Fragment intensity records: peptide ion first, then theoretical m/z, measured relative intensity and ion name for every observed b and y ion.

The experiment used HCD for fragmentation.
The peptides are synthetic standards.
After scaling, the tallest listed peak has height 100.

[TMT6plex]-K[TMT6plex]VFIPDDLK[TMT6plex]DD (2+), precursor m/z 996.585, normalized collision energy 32
mass = 579.868 | intensity = 4 | ann = b6++
mass = 587.428 | intensity = 69 | ann = b1
mass = 606.330 | intensity = 17 | ann = y3
mass = 637.381 | intensity = 12 | ann = b7++
mass = 686.497 | intensity = 36 | ann = b2
mass = 693.924 | intensity = 1 | ann = b8++
mass = 719.414 | intensity = 80 | ann = y4
mass = 833.565 | intensity = 55 | ann = b3
mass = 834.441 | intensity = 41 | ann = y5
mass = 872.552 | intensity = 32 | ann = b9++
mass = 930.066 | intensity = 100 | ann = b10++
mass = 946.649 | intensity = 84 | ann = b4
mass = 949.468 | intensity = 4 | ann = y6
mass = 1046.520 | intensity = 78 | ann = y7
mass = 1158.729 | intensity = 26 | ann = b6
mass = 1159.604 | intensity = 10 | ann = y8
mass = 1273.756 | intensity = 35 | ann = b7
mass = 1306.673 | intensity = 18 | ann = y9
mass = 1386.840 | intensity = 2 | ann = b8
mass = 1405.741 | intensity = 14 | ann = y10

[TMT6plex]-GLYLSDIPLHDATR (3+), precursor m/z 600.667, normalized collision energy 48
mass = 175.119 | intensity = 34 | ann = y1
mass = 276.167 | intensity = 6 | ann = y2
mass = 287.192 | intensity = 43 | ann = b1
mass = 300.148 | intensity = 31 | ann = y5++
mass = 347.204 | intensity = 64 | ann = y3
mass = 356.690 | intensity = 3 | ann = y6++
mass = 400.276 | intensity = 99 | ann = b2
mass = 405.217 | intensity = 2 | ann = y7++
mass = 462.231 | intensity = 38 | ann = y4
mass = 563.339 | intensity = 100 | ann = b3
mass = 599.290 | intensity = 29 | ann = y5
mass = 676.423 | intensity = 23 | ann = b4
mass = 712.374 | intensity = 13 | ann = y6
mass = 763.455 | intensity = 8 | ann = b5
mass = 809.426 | intensity = 22 | ann = y7
mass = 878.482 | intensity = 47 | ann = b6
mass = 922.510 | intensity = 2 | ann = y8

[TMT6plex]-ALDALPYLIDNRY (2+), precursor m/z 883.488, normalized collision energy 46
mass = 182.081 | intensity = 1 | ann = y1
mass = 301.207 | intensity = 40 | ann = b1
mass = 338.182 | intensity = 5 | ann = y2
mass = 397.214 | intensity = 2 | ann = y6++
mass = 414.291 | intensity = 13 | ann = b2
mass = 452.225 | intensity = 42 | ann = y3
mass = 529.318 | intensity = 100 | ann = b3
mass = 567.252 | intensity = 2 | ann = y4
mass = 600.355 | intensity = 44 | ann = b4
mass = 713.440 | intensity = 26 | ann = b5
mass = 793.420 | intensity = 2 | ann = y6
mass = 810.492 | intensity = 2 | ann = b6
mass = 973.556 | intensity = 2 | ann = b7
mass = 1053.536 | intensity = 2 | ann = y8
mass = 1237.658 | intensity = 1 | ann = y10

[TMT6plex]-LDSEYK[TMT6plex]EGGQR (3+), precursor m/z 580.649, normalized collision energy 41
mass = 175.119 | intensity = 100 | ann = y1
mass = 303.178 | intensity = 6 | ann = y2
mass = 343.254 | intensity = 21 | ann = b1
mass = 360.199 | intensity = 6 | ann = y3
mass = 417.220 | intensity = 60 | ann = y4
mass = 458.281 | intensity = 66 | ann = b2
mass = 533.796 | intensity = 15 | ann = y7++
mass = 545.313 | intensity = 19 | ann = b3
mass = 546.263 | intensity = 13 | ann = y5
mass = 597.842 | intensity = 27 | ann = b6++
mass = 641.833 | intensity = 52 | ann = y9++
mass = 662.363 | intensity = 19 | ann = b7++
mass = 674.356 | intensity = 45 | ann = b4
mass = 690.874 | intensity = 14 | ann = b8++
mass = 699.347 | intensity = 24 | ann = y10++
mass = 719.385 | intensity = 13 | ann = b9++
mass = 783.414 | intensity = 29 | ann = b10++
mass = 837.419 | intensity = 16 | ann = b5
mass = 1066.584 | intensity = 6 | ann = y7

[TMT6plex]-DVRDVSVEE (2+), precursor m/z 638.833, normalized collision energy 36
mass = 148.060 | intensity = 17 | ann = y1
mass = 277.103 | intensity = 10 | ann = y2
mass = 345.197 | intensity = 66 | ann = b1
mass = 358.200 | intensity = 100 | ann = b4++
mass = 376.171 | intensity = 3 | ann = y3
mass = 407.735 | intensity = 13 | ann = b5++
mass = 444.266 | intensity = 7 | ann = b2
mass = 451.251 | intensity = 54 | ann = b6++
mass = 463.203 | intensity = 1 | ann = y4
mass = 500.785 | intensity = 30 | ann = b7++
mass = 562.272 | intensity = 2 | ann = y5
mass = 565.306 | intensity = 82 | ann = b8++
mass = 600.367 | intensity = 3 | ann = b3
mass = 715.394 | intensity = 6 | ann = b4
mass = 814.462 | intensity = 2 | ann = b5
mass = 833.400 | intensity = 3 | ann = y7
mass = 901.494 | intensity = 6 | ann = b6
mass = 932.468 | intensity = 52 | ann = y8
mass = 1000.562 | intensity = 4 | ann = b7
mass = 1129.605 | intensity = 1 | ann = b8

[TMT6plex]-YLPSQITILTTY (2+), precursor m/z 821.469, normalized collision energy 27
mass = 182.081 | intensity = 5 | ann = y1
mass = 283.129 | intensity = 32 | ann = y2
mass = 384.177 | intensity = 14 | ann = y3
mass = 393.234 | intensity = 5 | ann = b1
mass = 497.261 | intensity = 11 | ann = y4
mass = 506.318 | intensity = 32 | ann = b2
mass = 610.345 | intensity = 3 | ann = y5
mass = 690.402 | intensity = 11 | ann = b4
mass = 818.461 | intensity = 54 | ann = b5
mass = 931.545 | intensity = 65 | ann = b6
mass = 1032.593 | intensity = 92 | ann = b7
mass = 1145.677 | intensity = 100 | ann = b8
mass = 1258.761 | intensity = 84 | ann = b9
mass = 1359.808 | intensity = 19 | ann = b10

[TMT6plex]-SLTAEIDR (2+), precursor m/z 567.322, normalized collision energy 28
mass = 175.119 | intensity = 100 | ann = y1
mass = 290.146 | intensity = 4 | ann = y2
mass = 317.202 | intensity = 16 | ann = b1
mass = 403.230 | intensity = 25 | ann = y3
mass = 430.286 | intensity = 13 | ann = b2
mass = 531.334 | intensity = 16 | ann = b3
mass = 532.273 | intensity = 2 | ann = y4
mass = 602.371 | intensity = 25 | ann = b4
mass = 603.310 | intensity = 5 | ann = y5
mass = 704.357 | intensity = 12 | ann = y6
mass = 731.414 | intensity = 72 | ann = b5
mass = 817.441 | intensity = 13 | ann = y7
mass = 844.498 | intensity = 13 | ann = b6
mass = 959.525 | intensity = 63 | ann = b7

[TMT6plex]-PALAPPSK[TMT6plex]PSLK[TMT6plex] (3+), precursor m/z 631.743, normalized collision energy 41
mass = 327.223 | intensity = 4 | ann = b1
mass = 376.276 | intensity = 25 | ann = y1
mass = 398.260 | intensity = 57 | ann = b2
mass = 489.360 | intensity = 15 | ann = y2
mass = 511.344 | intensity = 84 | ann = b3
mass = 515.855 | intensity = 5 | ann = y5++
mass = 559.371 | intensity = 6 | ann = y6++
mass = 576.392 | intensity = 9 | ann = y3
mass = 582.381 | intensity = 86 | ann = b4
mass = 607.897 | intensity = 27 | ann = y7++
mass = 610.892 | intensity = 9 | ann = b8++
mass = 656.424 | intensity = 95 | ann = y8++
mass = 673.445 | intensity = 100 | ann = y4
mass = 679.434 | intensity = 3 | ann = b5
mass = 691.942 | intensity = 13 | ann = y9++
mass = 702.934 | intensity = 4 | ann = b10++
mass = 748.484 | intensity = 4 | ann = y10++
mass = 759.476 | intensity = 2 | ann = b11++
mass = 784.003 | intensity = 2 | ann = y11++
mass = 1030.703 | intensity = 4 | ann = y5
mass = 1117.734 | intensity = 8 | ann = y6
mass = 1214.787 | intensity = 20 | ann = y7
mass = 1311.840 | intensity = 33 | ann = y8
mass = 1382.877 | intensity = 4 | ann = y9

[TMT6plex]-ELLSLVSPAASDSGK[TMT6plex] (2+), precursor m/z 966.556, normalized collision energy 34
mass = 359.213 | intensity = 70 | ann = b1
mass = 376.276 | intensity = 18 | ann = y1
mass = 433.297 | intensity = 20 | ann = y2
mass = 472.297 | intensity = 84 | ann = b2
mass = 481.261 | intensity = 3 | ann = y8++
mass = 520.329 | intensity = 100 | ann = y3
mass = 524.777 | intensity = 2 | ann = y9++
mass = 585.381 | intensity = 85 | ann = b3
mass = 635.356 | intensity = 16 | ann = y4
mass = 672.413 | intensity = 82 | ann = b4
mass = 722.388 | intensity = 28 | ann = y5
mass = 785.497 | intensity = 79 | ann = b5
mass = 793.425 | intensity = 19 | ann = y6
mass = 864.462 | intensity = 9 | ann = y7
mass = 884.565 | intensity = 82 | ann = b6
mass = 961.515 | intensity = 96 | ann = y8
mass = 971.597 | intensity = 53 | ann = b7
mass = 1048.547 | intensity = 82 | ann = y9
mass = 1139.687 | intensity = 3 | ann = b9
mass = 1147.616 | intensity = 28 | ann = y10
mass = 1210.724 | intensity = 3 | ann = b10
mass = 1260.700 | intensity = 11 | ann = y11
mass = 1347.732 | intensity = 18 | ann = y12
mass = 1412.783 | intensity = 5 | ann = b12
mass = 1460.816 | intensity = 5 | ann = y13
mass = 1573.900 | intensity = 2 | ann = y14

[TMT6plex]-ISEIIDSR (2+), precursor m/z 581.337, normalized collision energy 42
mass = 175.119 | intensity = 27 | ann = y1
mass = 262.151 | intensity = 100 | ann = y2
mass = 343.254 | intensity = 11 | ann = b1
mass = 377.178 | intensity = 2 | ann = y3
mass = 430.286 | intensity = 6 | ann = b2
mass = 559.329 | intensity = 35 | ann = b3
mass = 603.346 | intensity = 5 | ann = y5
mass = 672.413 | intensity = 20 | ann = b4
mass = 785.497 | intensity = 5 | ann = b5
mass = 819.421 | intensity = 9 | ann = y7
mass = 900.524 | intensity = 17 | ann = b6

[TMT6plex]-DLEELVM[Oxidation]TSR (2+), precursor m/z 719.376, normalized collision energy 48
mass = 175.119 | intensity = 57 | ann = y1
mass = 262.151 | intensity = 58 | ann = y2
mass = 345.197 | intensity = 96 | ann = b1
mass = 363.199 | intensity = 17 | ann = y3
mass = 458.281 | intensity = 32 | ann = b2
mass = 587.324 | intensity = 69 | ann = b3
mass = 716.366 | intensity = 100 | ann = b4
mass = 829.450 | intensity = 27 | ann = b5
mass = 928.519 | intensity = 4 | ann = b6

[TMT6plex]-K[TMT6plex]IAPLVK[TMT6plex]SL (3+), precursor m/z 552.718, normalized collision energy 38
mass = 219.134 | intensity = 2 | ann = y2
mass = 294.218 | intensity = 25 | ann = b1++
mass = 350.760 | intensity = 45 | ann = b2++
mass = 386.278 | intensity = 100 | ann = b3++
mass = 434.805 | intensity = 8 | ann = b4++
mass = 443.302 | intensity = 6 | ann = y6++
mass = 491.347 | intensity = 27 | ann = b5++
mass = 540.881 | intensity = 17 | ann = b6++
mass = 576.392 | intensity = 22 | ann = y3
mass = 587.428 | intensity = 8 | ann = b1
mass = 675.460 | intensity = 15 | ann = y4
mass = 700.512 | intensity = 6 | ann = b2
mass = 771.549 | intensity = 9 | ann = b3
mass = 788.544 | intensity = 6 | ann = y5
mass = 885.597 | intensity = 38 | ann = y6
mass = 956.634 | intensity = 7 | ann = y7
mass = 981.686 | intensity = 4 | ann = b5
mass = 1069.718 | intensity = 4 | ann = y8
mass = 1080.755 | intensity = 4 | ann = b6

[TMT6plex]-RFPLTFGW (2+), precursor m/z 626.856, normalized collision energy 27
mass = 205.097 | intensity = 73 | ann = y1
mass = 262.119 | intensity = 100 | ann = y2
mass = 372.242 | intensity = 19 | ann = b4++
mass = 386.271 | intensity = 26 | ann = b1
mass = 409.187 | intensity = 25 | ann = y3
mass = 422.766 | intensity = 34 | ann = b5++
mass = 496.300 | intensity = 73 | ann = b6++
mass = 510.235 | intensity = 9 | ann = y4
mass = 524.811 | intensity = 100 | ann = b7++
mass = 533.340 | intensity = 31 | ann = b2
mass = 720.372 | intensity = 29 | ann = y6
mass = 743.477 | intensity = 23 | ann = b4
mass = 844.524 | intensity = 37 | ann = b5
mass = 867.440 | intensity = 11 | ann = y7
mass = 991.593 | intensity = 36 | ann = b6
mass = 1048.614 | intensity = 40 | ann = b7